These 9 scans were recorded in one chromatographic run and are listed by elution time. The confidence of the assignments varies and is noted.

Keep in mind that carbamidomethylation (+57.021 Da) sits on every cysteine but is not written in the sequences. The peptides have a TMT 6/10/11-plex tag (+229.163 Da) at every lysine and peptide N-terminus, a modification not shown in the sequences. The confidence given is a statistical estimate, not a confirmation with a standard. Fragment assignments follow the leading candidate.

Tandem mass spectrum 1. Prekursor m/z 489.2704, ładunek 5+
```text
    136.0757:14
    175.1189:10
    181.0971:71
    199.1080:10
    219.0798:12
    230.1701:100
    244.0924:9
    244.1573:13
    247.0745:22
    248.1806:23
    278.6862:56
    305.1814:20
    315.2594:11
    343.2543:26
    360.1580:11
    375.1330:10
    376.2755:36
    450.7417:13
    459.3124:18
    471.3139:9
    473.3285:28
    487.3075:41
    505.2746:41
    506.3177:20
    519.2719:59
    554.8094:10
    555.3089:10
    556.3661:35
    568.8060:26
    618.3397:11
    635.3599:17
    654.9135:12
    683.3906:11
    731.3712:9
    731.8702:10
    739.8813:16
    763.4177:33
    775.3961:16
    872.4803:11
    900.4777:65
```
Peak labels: 136.0757: imm Y | 230.1701: cleaved tag | 315.2594: a1 | 343.2543: b1 | 376.2755: y1 | 450.7417: b5^2+ | 506.3177: b2 | 519.2719: b6^2+ | 568.8060: b7^2+ | 618.3397: b8^2+ | 635.3599: b3 | 731.3712: b10-NH3^2+ | 731.8702: b10-NH3^2+ isotope | 739.8813: b10^2+ | 763.4177: b4 | 872.4803: a5 | 900.4777: b5
Interpretation: LYEQHHVVQDM[Oxidation]LVPMK as its M+1 isotope (tentative, 50%); else LYEQHHVVQDMLVPM[Oxidation]K as its M+1 isotope (tentative, 45%); else LYEQHHVVQDMLVP[Oxidation]MK as its M+1 isotope (doubtful, 5%)

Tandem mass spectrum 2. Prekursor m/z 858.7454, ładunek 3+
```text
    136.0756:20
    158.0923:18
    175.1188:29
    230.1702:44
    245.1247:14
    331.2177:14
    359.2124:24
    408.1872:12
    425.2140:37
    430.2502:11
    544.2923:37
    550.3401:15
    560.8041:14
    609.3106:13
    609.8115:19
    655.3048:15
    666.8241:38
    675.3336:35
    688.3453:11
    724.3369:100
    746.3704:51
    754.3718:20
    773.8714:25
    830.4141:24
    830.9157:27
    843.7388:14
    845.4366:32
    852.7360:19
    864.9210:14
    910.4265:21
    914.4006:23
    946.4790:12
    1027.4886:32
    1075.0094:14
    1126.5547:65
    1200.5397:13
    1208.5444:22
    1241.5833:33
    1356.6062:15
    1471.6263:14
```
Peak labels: 136.0756: imm Y | 158.0923: y1-NH3 | 175.1188: y1 | 230.1702: cleaved tag | 245.1247: y2-NH3 | 331.2177: a1 | 359.2124: b1 | 408.1872: y3-NH3 | 425.2140: y3 | 430.2502: b2 | 544.2923: b3 | 609.3106: b9^2+ | 609.8115: b9^2+ isotope | 655.3048: y5 | 666.8241: b10^2+ | 675.3336: b4 | 724.3369: b11^2+ | 746.3704: b5 | 754.3718: y6 | 773.8714: b12^2+ | 830.4141: b13^2+ | 830.9157: b13^2+ isotope | 845.4366: b6 | 852.7360: p-NH3^3+ | 910.4265: b14^2+ | 914.4006: y7 | 946.4790: b7 | 1027.4886: y8 | 1075.0094: b17^2+ | 1126.5547: y9 | 1241.5833: y10 | 1356.6062: y11 | 1471.6263: y12
Interpretation: EANMAVTRDDDVLCVTEYSR as its M+1 isotope (confident, 99%)

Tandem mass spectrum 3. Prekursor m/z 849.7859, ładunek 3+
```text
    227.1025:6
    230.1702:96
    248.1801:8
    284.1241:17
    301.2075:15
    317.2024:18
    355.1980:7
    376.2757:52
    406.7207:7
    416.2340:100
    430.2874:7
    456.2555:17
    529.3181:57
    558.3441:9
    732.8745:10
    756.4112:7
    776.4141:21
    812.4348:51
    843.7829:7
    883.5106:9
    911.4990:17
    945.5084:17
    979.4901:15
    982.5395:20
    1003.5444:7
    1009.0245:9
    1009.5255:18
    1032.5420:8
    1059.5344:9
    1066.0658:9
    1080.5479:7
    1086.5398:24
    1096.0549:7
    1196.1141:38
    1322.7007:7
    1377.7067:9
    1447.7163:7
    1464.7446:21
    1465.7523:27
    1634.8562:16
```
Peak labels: 227.1025: int(PE) | 230.1702: cleaved tag | 284.1241: int(PEG) | 301.2075: b1 | 376.2757: y1 | 416.2340: b2 | 529.3181: b3 | 732.8745: y11^2+ | 812.4348: b6 | 883.5106: a7 | 911.4990: b7 | 982.5395: b8 | 1009.0245: y17^2+ | 1009.5255: y17^2+ isotope | 1377.7067: y10 | 1447.7163: y11-NH3 | 1464.7446: y11 | 1465.7523: y11 isotope | 1634.8562: y13
Interpretation: ADLPEGVAVSGPSPAEFCRK as its M+2 isotope (confident, 99%)

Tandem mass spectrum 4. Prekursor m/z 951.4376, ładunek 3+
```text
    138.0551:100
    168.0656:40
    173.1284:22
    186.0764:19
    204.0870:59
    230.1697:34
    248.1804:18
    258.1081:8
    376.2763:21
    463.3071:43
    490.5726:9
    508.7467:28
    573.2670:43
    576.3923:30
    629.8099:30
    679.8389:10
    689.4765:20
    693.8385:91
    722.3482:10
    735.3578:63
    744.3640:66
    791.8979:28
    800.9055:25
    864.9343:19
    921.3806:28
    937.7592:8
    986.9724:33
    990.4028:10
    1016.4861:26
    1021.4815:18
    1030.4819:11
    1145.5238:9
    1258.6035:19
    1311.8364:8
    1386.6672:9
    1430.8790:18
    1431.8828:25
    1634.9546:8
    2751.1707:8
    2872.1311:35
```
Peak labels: 230.1697: cleaved tag | 258.1081: int(QE) | 508.7467: b7^2+ | 573.2670: b8^2+ | 629.8099: b9^2+ | 693.8385: b10^2+ | 735.3578: b11-H2O^2+ | 744.3640: b11^2+ | 791.8979: b12-H2O^2+ | 800.9055: b12^2+ | 864.9343: b13^2+ | 986.9724: b15^2+ | 1016.4861: b7 | 1021.4815: b16-H2O^2+ | 1030.4819: b16^2+ | 1145.5238: b8 | 1258.6035: b9 | 1386.6672: b10
Interpretation: DRPSESDELQTIQEDSAATSESLD (fairly confident, 90%)

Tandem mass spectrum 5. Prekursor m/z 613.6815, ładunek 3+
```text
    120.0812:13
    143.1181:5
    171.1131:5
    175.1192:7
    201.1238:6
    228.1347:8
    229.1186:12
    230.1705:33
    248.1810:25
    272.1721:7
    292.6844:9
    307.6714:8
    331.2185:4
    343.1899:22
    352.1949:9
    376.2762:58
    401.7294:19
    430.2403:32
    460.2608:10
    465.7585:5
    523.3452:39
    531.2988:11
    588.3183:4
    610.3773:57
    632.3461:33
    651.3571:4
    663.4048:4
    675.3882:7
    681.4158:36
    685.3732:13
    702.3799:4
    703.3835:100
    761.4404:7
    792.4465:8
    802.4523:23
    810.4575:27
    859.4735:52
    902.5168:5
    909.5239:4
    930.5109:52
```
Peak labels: 120.0812: imm F | 143.1181: int(AV-CO) | 171.1131: int(AV) | 201.1238: int(VE-CO) | 228.1347: int(AVG) | 229.1186: int(VE) | 230.1705: cleaved tag | 331.2185: b1 | 376.2762: y1 | 460.2608: b2 | 523.3452: y2 | 531.2988: b3 | 610.3773: y3 | 632.3461: b4 | 663.4048: y4-H2O | 675.3882: a5 | 681.4158: y4 | 685.3732: b5-H2O | 703.3835: b5 | 792.4465: y5-H2O | 802.4523: b6 | 810.4575: y5 | 859.4735: b7 | 902.5168: a8 | 909.5239: y6 | 930.5109: b8
Interpretation: TEATAVGAVEASFK (confident, 99%)

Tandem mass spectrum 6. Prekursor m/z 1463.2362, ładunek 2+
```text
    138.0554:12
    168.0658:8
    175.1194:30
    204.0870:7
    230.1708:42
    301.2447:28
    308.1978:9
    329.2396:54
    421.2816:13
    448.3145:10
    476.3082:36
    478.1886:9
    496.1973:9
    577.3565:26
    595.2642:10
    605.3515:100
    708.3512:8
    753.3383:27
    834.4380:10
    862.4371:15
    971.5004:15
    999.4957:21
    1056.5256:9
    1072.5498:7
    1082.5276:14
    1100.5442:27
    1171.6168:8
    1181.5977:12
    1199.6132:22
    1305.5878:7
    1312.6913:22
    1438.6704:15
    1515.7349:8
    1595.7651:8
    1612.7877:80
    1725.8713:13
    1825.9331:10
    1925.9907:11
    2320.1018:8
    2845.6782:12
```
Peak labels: 175.1194: y1 | 230.1708: cleaved tag | 301.2447: a1 | 308.1978: int(IPP) | 329.2396: b1 | 421.2816: int(IPPL) | 448.3145: a2 | 476.3082: b2 | 496.1973: int(PCHT) | 577.3565: a3 | 595.2642: int(PCHTV) | 605.3515: b3 | 708.3512: int(PCHTVI) | 753.3383: y6 | 834.4380: a5 | 862.4371: b5 | 971.5004: a6 | 999.4957: b6 | 1072.5498: a7 | 1082.5276: b7-H2O | 1100.5442: b7 | 1171.6168: a8 | 1181.5977: b8-H2O | 1199.6132: b8 | 1305.5878: y10 | 1312.6913: b9 | 1515.7349: y12 | 1595.7651: y13-NH3 | 1612.7877: y13 | 1725.8713: y14 | 1925.9907: y16
Interpretation: VFEPCHTVIPPLLFYEGCVFDR as its M+1 isotope (confident, 99%)

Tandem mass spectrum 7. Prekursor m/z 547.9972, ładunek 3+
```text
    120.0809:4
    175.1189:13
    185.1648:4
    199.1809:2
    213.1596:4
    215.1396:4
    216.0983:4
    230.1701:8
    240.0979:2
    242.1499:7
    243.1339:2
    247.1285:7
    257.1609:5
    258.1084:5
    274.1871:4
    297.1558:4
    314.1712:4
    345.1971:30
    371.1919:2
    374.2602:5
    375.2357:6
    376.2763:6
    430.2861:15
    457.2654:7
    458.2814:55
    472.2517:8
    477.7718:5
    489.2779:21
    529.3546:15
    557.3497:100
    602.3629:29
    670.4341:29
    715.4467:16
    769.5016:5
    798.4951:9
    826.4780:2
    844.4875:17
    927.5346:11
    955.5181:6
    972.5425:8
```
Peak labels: 175.1189: y1 | 185.1648: int(LV-CO) | 213.1596: int(LV) | 215.1396: int(EL-CO) | 216.0983: int(NT) | 230.1701: cleaved tag | 240.0979: int(QE-H2O) | 242.1499: int(IQ) | 243.1339: int(EL) | 257.1609: y2-NH3 | 258.1084: int(QE) | 274.1871: y2 | 345.1971: b1 | 371.1919: int(IQE) | 375.2357: y3 | 430.2861: a2 | 458.2814: b2 | 472.2517: y4-NH3 | 477.7718: y8-H2O^2+ | 489.2779: y4 | 529.3546: a3 | 557.3497: b3 | 602.3629: y5 | 670.4341: b4 | 715.4467: y6 | 798.4951: b5 | 826.4780: y7-H2O | 844.4875: y7 | 927.5346: b6 | 955.5181: y8-NH3 | 972.5425: y8
Interpretation: DLVIQELINTVR (confident, 99%)

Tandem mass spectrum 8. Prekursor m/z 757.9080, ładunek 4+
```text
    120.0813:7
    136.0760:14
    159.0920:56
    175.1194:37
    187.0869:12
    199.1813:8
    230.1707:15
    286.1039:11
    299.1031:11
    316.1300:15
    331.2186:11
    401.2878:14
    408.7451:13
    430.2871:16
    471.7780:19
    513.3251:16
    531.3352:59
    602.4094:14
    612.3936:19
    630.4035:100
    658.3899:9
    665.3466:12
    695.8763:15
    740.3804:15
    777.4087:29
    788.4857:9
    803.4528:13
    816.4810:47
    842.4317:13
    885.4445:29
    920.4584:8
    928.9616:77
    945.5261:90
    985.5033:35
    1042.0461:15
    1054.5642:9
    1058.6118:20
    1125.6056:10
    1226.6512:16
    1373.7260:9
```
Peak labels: 120.0813: imm F | 136.0760: imm Y | 159.0920: imm W | 175.1194: y1 | 230.1707: cleaved tag | 316.1300: int(WE) | 331.2186: b1 | 401.2878: y3 | 430.2871: b2 | 471.7780: y7^2+ | 513.3251: b3-H2O | 531.3352: b3 | 602.4094: a4 | 612.3936: b4-H2O | 630.4035: b4 | 658.3899: y5 | 695.8763: y11^2+ | 777.4087: y12^2+ | 788.4857: a5 | 816.4810: b5 | 885.4445: y14^2+ | 928.9616: y15^2+ | 945.5261: b6 | 985.5033: y16^2+ | 1042.0461: y17^2+ | 1054.5642: y8-NH3 | 1058.6118: b7 | 1125.6056: y9-NH3 | 1226.6512: y10-NH3 | 1373.7260: y11-NH3
Interpretation: TVTVWELISSEYFTAEQRQELLR as its M+1 isotope (confident, 99%)

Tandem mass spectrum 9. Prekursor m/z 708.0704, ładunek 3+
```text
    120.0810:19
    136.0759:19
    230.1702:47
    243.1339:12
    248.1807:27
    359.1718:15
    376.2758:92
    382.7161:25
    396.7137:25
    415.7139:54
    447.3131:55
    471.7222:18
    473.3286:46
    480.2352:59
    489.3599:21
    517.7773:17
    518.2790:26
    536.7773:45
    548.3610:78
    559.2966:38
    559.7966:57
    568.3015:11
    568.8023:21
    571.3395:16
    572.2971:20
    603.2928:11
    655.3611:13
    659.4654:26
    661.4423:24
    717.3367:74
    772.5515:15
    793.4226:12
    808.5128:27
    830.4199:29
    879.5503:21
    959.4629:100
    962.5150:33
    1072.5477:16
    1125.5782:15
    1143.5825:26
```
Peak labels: 120.0810: imm F | 230.1702: cleaved tag | 243.1339: int(LE) | 376.2758: y1 | 447.3131: y2 | 518.2790: a3 | 548.3610: y3 | 603.2928: b4 | 661.4423: y4 | 717.3367: b5 | 808.5128: y5 | 830.4199: b6 | 879.5503: y6 | 959.4629: b7 | 1072.5477: b8 | 1125.5782: b9-H2O | 1143.5825: b9
Interpretation: DSNGNLELAVAFLTAK as its M+1 isotope (confident, 99%)

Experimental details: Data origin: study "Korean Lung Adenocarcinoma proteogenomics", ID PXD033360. The sample originates from Homo sapiens. Conditions of this sample: material: lung tissue; clinical group: never-smoker lung adenocarcinoma without EGFR or ALK alteration; extract: tryptic peptides, high-pH reversed-phase fraction, global proteome; fraction: 12. Peptides were produced with trypsin as the protease. Setup: Q Exactive, HCD.